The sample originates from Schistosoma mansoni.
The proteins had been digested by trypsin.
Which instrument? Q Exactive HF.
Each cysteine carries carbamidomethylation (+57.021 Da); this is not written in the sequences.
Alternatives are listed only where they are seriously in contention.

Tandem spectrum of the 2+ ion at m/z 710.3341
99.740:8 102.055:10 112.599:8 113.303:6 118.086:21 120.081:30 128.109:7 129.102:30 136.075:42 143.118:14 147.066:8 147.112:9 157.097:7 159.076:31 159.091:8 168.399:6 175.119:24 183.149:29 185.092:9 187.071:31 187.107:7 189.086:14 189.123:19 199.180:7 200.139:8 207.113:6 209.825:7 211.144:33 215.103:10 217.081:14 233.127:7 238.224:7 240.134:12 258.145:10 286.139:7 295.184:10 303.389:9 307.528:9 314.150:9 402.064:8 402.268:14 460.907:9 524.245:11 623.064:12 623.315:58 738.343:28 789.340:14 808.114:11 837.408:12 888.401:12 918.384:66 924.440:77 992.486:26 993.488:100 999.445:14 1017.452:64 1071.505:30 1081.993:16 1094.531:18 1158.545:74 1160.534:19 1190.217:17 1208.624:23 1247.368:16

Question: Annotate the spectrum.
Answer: y1+ 118.086, y2+ 189.123, b2+ 217.081, b6+ 789.340, b7+ 918.384, b8+ 1017.452, y3-H2O+ 286.139, b8-H2O+ 999.445, a2+ 189.086, immonium E 102.055, immonium W 159.091

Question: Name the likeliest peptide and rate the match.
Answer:
1) SEEKEWEVVDAV (95%)
Probably co-isolated: YPSFSVDVGYER [z=2] - y1+ 175.119, y4+ 524.245, y5+ 623.315, y6+ 738.343, y7+ 837.408, y8+ 924.440, y9+ 1071.505, y10+ 1158.545